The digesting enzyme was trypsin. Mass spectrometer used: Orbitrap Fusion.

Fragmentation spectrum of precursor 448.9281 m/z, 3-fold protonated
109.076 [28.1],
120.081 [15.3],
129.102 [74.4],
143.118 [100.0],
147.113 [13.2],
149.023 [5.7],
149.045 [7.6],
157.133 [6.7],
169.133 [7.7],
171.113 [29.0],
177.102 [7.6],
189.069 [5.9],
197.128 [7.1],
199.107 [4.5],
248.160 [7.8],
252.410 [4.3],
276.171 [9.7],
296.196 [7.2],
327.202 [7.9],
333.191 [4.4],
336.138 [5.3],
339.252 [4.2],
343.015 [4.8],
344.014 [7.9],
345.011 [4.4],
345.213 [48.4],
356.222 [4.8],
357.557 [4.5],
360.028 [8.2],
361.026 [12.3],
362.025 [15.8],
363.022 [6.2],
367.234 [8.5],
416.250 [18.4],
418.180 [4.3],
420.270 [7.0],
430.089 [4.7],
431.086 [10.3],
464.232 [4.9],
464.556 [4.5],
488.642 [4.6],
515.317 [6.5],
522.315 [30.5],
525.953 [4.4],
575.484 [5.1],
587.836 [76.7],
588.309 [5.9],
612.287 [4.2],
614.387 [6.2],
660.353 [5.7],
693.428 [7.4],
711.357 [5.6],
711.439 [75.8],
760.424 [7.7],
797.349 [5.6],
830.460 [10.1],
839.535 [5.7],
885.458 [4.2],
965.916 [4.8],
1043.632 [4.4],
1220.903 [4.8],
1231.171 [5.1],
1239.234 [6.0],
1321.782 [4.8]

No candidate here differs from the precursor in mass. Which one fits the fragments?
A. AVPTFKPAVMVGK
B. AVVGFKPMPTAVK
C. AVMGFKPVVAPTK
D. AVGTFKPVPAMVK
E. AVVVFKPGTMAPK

Option C. For the b and y ions, the match counts are 3 for A, 6 for B, 15 for C, 3 for D and 3 for E.

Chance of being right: 0.99
Fragment assignments: 120.08: Imm-F; 129.10: y1-H2O; 143.12: a2; 147.11: y1; 169.13: int(PV-CO); 171.11: b2; 189.07: int(MG); 197.13: int(PV); 199.11: int(PT); 248.16: y2; 276.17: int(FK); 296.20: int(PVV); 327.20: y3-H2O; 333.19: int(GFK); 336.14: int(MGF); 345.21: y3; 356.22: y7++; 367.23: int(PVVA); 416.25: y4; 420.27: y8++; 464.23: int(MGFK); 515.32: y5; 522.32: y10++; 587.84: y11++; 614.39: y6; 693.43: y7-H2O; 711.44: y7; 830.46: b8; 839.54: y8; 1043.63: y10